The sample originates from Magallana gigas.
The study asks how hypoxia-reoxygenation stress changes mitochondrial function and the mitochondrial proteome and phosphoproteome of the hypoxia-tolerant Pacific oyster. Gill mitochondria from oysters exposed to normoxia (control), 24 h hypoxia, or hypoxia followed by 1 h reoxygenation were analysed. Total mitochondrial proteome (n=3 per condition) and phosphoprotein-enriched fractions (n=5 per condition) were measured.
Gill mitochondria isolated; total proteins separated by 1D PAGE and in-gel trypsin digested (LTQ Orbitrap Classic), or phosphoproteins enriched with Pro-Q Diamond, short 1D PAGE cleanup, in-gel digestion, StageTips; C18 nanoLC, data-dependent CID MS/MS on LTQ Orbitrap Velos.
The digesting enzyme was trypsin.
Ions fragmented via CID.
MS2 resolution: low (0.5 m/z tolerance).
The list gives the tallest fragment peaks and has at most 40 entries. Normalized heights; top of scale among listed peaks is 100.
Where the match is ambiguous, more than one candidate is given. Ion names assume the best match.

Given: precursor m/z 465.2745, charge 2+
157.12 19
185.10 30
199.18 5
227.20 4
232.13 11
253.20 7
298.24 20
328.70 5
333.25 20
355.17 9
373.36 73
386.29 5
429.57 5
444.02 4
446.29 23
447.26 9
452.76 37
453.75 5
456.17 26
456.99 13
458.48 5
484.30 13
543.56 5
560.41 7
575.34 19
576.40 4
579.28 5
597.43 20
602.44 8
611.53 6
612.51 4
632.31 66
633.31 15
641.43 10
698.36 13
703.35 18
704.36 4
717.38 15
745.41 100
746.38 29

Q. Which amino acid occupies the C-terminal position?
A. R, that is, arginine.

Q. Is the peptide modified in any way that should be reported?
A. None to report.

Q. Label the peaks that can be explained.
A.
157.12 a2 or y1-H2O
185.10 b2
232.13 y2
298.24 b3
333.25 y3
355.17 b4
373.36 y7++
446.29 y4
447.26 y4 13C
456.17 precursor-H2O++
484.30 b5
575.34 y5
576.40 y5 13C
579.28 b6-H2O
597.43 b6
632.31 y6
633.31 y6 13C
698.36 b7
745.41 y7
746.38 y7 13C

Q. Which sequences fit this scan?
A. AILGELTGR
Estimated probability: 0.99
Other contenders: n/a

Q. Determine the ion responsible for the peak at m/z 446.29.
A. The peak at m/z 446.29 is the ion y4, which here means the last 4 residues (LTGR), charge 1+.